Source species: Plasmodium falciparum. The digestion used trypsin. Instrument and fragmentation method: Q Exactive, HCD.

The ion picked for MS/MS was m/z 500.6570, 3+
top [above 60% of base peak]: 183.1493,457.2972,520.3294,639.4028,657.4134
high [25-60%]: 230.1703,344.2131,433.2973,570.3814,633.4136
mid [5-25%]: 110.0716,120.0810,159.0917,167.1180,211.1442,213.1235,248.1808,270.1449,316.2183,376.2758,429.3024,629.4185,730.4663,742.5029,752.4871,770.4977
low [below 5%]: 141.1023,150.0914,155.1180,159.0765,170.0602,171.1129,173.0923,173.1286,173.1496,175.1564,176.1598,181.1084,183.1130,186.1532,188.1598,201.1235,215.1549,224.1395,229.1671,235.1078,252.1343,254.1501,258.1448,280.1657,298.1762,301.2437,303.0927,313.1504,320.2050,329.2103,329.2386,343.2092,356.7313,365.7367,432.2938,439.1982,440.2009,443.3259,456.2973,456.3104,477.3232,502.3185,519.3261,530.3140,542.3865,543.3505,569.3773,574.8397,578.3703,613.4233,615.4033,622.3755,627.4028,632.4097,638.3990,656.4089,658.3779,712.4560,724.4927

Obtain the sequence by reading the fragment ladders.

Precursor record: m/z 500.6570 | charge 3+ | neutral mass 1498.949 Da.

y ladder, read from the C-terminal end, beginning with water plus a proton (19.018):
y1 376.2758: +357.2580 = K(+229.16)
y2 433.2973: +57.0215 = G
y3 520.3294: +87.0321 = S
y4 633.4136: +113.0842 = L/I
y5 730.4663: +97.0527 = P
Last y -> MH+ (whole peptide): 769.49 = an unresolved gap

b ions read from the N-terminal end; the starting point is a proton (1.007):
b1 344.2131: +343.2058 = N with the terminal +229.16
b2 457.2972: +113.0841 = L/I
b3 570.3814: +113.0842 = L/I
b4 657.4134: +87.0320 = S
b5 770.4977: +113.0843 = L/I

With a calculated mass of 1498.949 Da, (tmt)-NILSLPLSGK(tmt) is the matched peptide. The masses do not tell L from I, so that choice is not read from the ladders.

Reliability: almost certain
Fragment assignments: 520.3294 [y3], 657.4134 [b4], 183.1493 [int(LP-CO)], 457.2972 [b2], 639.4028 [b4-H2O], 344.2131 [b1], 570.3814 [b3], 433.2973 [y2], 230.1703 [cleaved tag], 633.4136 [y4], 429.3024 [a2], 730.4663 [y5], 376.2758 [y1], 211.1442 [int(LP)], 770.4977 [b5], 752.4871 [b5-H2O], 629.4185 [a4], 742.5029 [a5], 316.2183 [a1], 201.1235 [int(LS)], 183.1130 [int(LS-H2O)], 542.3865 [a3], 298.1762 [int(SLP)], 615.4033 [y4-H2O], 502.3185 [y3-H2O], 173.1286 [int(LS-CO)], 356.7313 [y5-H2O++], 365.7367 [y5++], 280.1657 [int(SLP-H2O)], 712.4560 [y5-H2O], 258.1448 [int(LSG)]